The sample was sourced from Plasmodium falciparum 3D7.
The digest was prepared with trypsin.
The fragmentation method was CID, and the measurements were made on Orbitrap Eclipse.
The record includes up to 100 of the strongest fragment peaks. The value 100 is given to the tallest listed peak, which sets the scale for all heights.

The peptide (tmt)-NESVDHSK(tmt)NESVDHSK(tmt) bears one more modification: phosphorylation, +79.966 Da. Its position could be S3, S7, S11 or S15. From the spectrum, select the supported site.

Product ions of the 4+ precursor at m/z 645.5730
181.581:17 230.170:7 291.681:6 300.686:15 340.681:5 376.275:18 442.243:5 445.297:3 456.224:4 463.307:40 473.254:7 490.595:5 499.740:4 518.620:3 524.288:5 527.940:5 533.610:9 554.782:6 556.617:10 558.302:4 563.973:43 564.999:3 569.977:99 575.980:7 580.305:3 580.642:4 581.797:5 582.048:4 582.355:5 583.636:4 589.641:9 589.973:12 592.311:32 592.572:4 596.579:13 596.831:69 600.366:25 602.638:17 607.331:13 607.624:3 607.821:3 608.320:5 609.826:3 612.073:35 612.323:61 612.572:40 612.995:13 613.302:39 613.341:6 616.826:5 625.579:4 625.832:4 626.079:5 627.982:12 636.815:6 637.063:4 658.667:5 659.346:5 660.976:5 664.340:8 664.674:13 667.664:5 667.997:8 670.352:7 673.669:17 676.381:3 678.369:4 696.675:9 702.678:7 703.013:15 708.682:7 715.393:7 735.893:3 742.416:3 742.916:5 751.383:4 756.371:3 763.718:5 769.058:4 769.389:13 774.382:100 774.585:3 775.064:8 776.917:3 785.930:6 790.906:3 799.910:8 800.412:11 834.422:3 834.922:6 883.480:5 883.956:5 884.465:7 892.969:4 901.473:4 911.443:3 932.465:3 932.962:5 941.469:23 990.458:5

S11 bears the modification, and the peptide is (tmt)-NESVDHSK(tmt)NES(ph)VDHSK(tmt). ion(s): b9+++ at 490.595, b10+++ at 533.610 and b10++ at 799.910 | fits: S11 | does not fit: S7. Putting the modification on S11 matches y3++ at 300.686, y2+ at 463.307 and y3+ at 600.366; putting it on S15 does not. A modification at S11 accounts for b10+++ at 533.610, y11+++ at 602.638 and b5+ at 774.382, whereas one at S3 does not.

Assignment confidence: secure, 99%
What each peak is:
whole tag 230.17
y3-H2O++ 291.68
y3++ 300.69
y1+ 376.28
y6-H3PO4++ 442.24
y2-H2O+ 445.30
b6++ 456.22
y2+ 463.31
b2+ 473.25
b9+++ 490.60
b7++ 499.74
y9+++ 527.94
b10+++ 533.61
y3-H2O+ 582.36
y3+ 600.37
y11+++ 602.64
b8++ 678.37
y14+++ 703.01
y4+ 715.39
y9-H3PO4++ 742.42
y9-H3PO4++ M+1 742.92
b5-H2O+ 756.37
b5+ 774.38
y10-H3PO4++ 785.93
b10-H2O++ 790.91
b10++ 799.91
b10++ M+1 800.41
b11-H3PO4++ 834.42
y10++ 834.92
y6-H3PO4+ 883.48
b12-H3PO4++ 883.96
b12-H3PO4++ M+1 884.47
b6+ 911.44
b13-H3PO4++ 941.47
b13++ 990.46